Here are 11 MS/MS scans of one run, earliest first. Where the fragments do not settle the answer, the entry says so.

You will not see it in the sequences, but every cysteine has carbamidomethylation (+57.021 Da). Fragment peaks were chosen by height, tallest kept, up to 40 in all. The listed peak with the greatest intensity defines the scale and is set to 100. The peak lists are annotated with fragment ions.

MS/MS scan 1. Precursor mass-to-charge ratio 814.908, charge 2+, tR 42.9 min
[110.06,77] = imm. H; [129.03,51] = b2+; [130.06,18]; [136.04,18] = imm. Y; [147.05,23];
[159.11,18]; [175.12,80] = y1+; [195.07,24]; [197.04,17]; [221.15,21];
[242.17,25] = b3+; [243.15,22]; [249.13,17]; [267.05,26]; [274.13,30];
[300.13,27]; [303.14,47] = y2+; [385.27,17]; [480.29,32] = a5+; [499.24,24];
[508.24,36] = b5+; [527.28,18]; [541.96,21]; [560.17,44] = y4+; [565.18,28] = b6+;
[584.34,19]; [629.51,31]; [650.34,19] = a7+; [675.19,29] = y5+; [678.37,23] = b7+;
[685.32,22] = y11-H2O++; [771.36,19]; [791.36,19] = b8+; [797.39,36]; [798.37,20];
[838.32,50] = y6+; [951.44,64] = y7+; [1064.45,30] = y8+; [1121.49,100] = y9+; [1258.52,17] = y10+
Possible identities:
1. AGIEHGLLYN[+0.9840]QEQR: probable, 95%

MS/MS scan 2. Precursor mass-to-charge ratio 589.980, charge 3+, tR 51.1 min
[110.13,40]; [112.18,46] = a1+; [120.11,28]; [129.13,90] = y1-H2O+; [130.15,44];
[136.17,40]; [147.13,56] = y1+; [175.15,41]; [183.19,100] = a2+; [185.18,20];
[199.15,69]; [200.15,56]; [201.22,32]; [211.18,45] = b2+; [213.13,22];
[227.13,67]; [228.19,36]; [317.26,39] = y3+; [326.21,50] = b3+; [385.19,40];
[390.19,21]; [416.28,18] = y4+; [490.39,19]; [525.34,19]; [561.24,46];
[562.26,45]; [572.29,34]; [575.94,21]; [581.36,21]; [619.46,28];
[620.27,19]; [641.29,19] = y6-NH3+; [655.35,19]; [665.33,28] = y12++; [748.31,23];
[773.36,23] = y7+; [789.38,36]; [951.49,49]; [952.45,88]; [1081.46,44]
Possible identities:
1. [+26.0157]-IADLKGQNEDQNVGIK: probable, 85%
2. anything else: unlikely, 15%

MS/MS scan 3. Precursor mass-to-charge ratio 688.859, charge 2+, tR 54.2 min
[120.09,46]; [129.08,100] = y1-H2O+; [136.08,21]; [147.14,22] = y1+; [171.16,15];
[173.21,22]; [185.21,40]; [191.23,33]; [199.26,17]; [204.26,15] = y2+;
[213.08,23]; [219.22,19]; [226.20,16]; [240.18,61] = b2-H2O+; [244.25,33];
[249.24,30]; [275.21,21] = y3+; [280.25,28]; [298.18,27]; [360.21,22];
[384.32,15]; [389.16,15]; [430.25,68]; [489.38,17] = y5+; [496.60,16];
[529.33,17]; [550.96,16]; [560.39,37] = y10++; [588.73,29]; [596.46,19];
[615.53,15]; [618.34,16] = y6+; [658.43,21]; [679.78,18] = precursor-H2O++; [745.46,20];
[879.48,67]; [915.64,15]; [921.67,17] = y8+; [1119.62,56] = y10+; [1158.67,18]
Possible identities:
1. EKPTW[+3.9949]LEVDAGK: probable, 85%
2. anything else: unlikely, 15%

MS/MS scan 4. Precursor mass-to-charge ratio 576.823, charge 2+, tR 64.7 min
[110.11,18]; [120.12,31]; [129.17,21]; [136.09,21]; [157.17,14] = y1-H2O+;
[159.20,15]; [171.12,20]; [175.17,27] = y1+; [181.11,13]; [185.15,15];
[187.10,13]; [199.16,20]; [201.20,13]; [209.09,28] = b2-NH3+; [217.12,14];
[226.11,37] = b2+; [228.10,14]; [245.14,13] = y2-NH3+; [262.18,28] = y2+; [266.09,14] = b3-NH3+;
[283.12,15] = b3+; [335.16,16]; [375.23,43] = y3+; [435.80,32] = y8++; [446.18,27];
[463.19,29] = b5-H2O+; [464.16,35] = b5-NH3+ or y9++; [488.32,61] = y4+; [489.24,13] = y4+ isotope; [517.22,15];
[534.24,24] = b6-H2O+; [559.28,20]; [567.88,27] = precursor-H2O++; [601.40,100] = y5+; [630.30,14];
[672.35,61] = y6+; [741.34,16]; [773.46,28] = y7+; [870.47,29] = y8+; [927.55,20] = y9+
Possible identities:
1. QD[-18.0106]GPTALILSR: probable, 90%

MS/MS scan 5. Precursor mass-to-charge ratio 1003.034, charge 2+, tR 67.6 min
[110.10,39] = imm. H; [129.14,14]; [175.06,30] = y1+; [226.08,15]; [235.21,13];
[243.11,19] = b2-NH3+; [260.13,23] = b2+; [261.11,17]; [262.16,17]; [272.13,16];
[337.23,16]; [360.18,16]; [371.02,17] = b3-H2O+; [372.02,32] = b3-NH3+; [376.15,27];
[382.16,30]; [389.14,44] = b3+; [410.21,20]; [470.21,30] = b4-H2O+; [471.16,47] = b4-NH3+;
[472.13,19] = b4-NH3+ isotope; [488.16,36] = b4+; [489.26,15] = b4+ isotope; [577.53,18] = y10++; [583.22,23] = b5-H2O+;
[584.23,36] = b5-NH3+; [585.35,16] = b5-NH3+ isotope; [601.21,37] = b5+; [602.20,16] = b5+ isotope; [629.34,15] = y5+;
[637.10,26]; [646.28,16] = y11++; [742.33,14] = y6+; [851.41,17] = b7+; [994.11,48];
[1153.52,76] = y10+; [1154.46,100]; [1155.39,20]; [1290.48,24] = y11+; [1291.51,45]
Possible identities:
1. QMEVLIHPQSVIHSMVR as its M+1 isotope: confident, 99%

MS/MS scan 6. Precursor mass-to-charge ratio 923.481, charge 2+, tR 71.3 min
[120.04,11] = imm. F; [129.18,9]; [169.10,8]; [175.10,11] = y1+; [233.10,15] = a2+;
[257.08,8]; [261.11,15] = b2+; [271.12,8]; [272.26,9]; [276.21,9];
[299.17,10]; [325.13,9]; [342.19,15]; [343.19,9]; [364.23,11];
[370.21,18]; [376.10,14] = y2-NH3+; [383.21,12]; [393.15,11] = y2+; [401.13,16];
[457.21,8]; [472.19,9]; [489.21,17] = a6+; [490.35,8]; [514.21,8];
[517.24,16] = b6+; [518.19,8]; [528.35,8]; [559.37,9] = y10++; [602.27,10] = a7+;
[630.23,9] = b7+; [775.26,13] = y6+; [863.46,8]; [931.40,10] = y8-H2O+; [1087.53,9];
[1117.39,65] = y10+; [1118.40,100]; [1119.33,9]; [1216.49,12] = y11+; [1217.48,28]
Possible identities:
1. LFAGAGIVPASSPVGEW[+31.9898]R: possible, 40%
2. anything else: possible, 60%

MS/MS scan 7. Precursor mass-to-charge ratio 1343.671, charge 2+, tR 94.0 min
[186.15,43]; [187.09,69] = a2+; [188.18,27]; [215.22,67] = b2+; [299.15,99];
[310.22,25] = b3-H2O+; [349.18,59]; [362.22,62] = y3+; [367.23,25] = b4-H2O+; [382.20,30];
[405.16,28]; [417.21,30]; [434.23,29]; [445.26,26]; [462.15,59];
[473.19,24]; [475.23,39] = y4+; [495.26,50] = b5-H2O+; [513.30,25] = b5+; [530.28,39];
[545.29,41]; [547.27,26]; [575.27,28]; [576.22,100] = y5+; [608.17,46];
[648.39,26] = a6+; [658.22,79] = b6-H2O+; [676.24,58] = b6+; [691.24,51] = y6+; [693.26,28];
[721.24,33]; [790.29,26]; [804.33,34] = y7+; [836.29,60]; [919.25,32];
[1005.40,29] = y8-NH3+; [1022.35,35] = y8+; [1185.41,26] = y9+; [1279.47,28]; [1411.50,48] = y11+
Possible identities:
1. TILGQYIQADTAPEYW[+31.9898]LDTLNTK: probable, 85%
2. anything else: unlikely, 15%

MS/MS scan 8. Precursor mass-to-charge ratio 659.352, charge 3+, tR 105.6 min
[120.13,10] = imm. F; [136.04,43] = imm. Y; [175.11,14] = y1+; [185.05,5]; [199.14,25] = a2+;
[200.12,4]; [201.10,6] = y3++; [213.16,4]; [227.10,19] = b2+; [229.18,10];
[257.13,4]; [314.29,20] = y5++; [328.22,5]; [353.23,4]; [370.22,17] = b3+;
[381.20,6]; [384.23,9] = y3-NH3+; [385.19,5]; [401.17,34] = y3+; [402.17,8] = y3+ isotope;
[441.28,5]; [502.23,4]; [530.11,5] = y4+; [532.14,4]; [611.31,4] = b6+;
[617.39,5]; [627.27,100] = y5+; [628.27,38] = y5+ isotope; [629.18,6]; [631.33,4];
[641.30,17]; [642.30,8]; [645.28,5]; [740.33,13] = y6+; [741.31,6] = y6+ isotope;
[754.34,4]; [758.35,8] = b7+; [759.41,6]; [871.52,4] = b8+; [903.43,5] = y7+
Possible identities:
1. IIE[+14.0157]LAGFLDSYIPEPER: probable, 90%

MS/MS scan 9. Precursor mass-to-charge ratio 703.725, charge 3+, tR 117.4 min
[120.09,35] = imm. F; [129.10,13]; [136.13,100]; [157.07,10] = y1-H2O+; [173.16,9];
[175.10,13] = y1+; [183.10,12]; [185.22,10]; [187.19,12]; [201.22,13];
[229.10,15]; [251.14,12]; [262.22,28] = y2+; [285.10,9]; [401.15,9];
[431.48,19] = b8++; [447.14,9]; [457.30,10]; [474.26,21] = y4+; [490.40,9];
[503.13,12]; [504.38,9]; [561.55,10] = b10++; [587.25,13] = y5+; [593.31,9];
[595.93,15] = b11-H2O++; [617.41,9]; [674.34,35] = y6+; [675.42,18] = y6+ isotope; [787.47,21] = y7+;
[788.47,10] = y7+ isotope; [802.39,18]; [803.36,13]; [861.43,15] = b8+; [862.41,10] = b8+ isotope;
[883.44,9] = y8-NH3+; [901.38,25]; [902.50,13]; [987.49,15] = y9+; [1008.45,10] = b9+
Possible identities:
1. QSHPVLQAFISLLSLPDSR as its M+1 isotope: confident, 99%

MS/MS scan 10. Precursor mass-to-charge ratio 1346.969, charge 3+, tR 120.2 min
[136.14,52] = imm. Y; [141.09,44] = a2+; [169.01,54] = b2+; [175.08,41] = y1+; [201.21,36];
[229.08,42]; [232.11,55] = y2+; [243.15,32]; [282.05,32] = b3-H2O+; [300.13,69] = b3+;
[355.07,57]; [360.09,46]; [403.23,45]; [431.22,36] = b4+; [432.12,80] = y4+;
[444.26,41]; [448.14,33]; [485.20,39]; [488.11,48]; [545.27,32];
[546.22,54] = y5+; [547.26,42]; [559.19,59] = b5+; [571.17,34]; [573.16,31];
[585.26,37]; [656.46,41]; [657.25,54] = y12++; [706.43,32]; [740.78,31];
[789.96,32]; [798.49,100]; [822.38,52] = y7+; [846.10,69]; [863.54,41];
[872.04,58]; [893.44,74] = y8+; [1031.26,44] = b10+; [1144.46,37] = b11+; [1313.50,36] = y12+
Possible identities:
1. APMMQTADGQIEESYSISAGLDFPSVGPQ[+0.9840]HAYLNSIGR: likely, 65%
2. anything else: unlikely, 35%

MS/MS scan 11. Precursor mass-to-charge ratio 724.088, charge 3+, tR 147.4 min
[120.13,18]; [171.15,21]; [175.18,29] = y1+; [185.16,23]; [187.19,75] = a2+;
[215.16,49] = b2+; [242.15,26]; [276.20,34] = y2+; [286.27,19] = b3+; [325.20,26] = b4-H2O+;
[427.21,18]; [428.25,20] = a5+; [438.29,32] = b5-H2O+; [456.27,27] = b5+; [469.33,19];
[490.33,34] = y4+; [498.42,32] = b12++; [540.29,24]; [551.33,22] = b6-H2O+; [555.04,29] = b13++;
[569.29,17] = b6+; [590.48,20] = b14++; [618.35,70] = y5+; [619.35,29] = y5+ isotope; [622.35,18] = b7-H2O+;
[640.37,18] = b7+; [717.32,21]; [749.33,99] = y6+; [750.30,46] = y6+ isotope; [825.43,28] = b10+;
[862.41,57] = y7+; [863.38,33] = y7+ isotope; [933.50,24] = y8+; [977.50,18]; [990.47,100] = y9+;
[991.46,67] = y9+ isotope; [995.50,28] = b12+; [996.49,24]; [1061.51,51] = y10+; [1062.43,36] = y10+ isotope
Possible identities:
1. TLAGLLAGGALGLAGALMQTLTR as its M+1 isotope: confident, 99%

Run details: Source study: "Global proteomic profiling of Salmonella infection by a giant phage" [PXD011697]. The sample was prepared from Salmonella phage SPN3US. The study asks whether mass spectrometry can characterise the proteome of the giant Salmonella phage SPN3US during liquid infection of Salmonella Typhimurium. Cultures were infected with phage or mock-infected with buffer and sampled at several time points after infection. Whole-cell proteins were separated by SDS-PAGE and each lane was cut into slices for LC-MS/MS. Recorded for this sample: material: cells; medium: M9CA medium with glucose. Digest: trypsin. Source instrument: Orbitrap Fusion Lumos. Low-resolution MS/MS; allow 0.5 m/z on fragment masses.